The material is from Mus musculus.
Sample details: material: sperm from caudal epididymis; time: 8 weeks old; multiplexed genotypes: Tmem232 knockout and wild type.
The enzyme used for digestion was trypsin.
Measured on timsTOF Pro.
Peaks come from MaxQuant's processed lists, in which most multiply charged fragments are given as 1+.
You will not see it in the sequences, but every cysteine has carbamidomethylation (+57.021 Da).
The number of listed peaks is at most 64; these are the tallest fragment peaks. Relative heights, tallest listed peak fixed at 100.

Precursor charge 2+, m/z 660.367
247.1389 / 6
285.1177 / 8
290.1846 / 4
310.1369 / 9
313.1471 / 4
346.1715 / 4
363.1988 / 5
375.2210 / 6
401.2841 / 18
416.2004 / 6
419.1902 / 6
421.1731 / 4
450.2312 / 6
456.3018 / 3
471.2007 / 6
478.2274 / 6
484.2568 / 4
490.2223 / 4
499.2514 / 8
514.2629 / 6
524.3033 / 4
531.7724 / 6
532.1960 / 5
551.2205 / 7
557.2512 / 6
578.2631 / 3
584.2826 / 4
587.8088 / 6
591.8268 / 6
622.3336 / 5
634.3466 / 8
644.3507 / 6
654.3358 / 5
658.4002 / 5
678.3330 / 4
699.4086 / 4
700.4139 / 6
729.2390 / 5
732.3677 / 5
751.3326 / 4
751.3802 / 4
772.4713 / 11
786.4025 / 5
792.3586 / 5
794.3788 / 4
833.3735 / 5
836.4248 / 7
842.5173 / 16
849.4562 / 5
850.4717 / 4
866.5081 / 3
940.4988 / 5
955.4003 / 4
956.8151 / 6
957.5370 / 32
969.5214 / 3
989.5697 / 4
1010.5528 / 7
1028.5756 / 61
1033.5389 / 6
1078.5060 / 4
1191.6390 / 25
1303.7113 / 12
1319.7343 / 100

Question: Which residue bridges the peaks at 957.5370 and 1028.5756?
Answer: Subtraction gives 71.0386, which matches the residue mass of alanine (A) (71.0371).

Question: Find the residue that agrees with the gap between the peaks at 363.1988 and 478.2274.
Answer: Between the peaks lies a gap of 115.0286, matching aspartate (D), for which the residue mass is 115.0269.

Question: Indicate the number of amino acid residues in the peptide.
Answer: The peptide has 11 residues.

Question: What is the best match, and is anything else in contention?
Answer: {"KYADALQEIIR": "99%"}

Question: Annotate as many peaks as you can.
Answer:
1319.7343,prec
1028.5756,y9
957.5370,y8
1191.6390,y10
401.2841,y3
842.5173,y7
1010.5528,y9-H2O
478.2274,b4
644.3507,b6-H2O
587.8088,y10-NH3++
658.4002,y5
363.1988,b3
940.4988,y8-NH3
346.1715,b3-NH3
421.1731,int. YADA

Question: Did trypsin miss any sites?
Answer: Number missed: 1, directly after K1.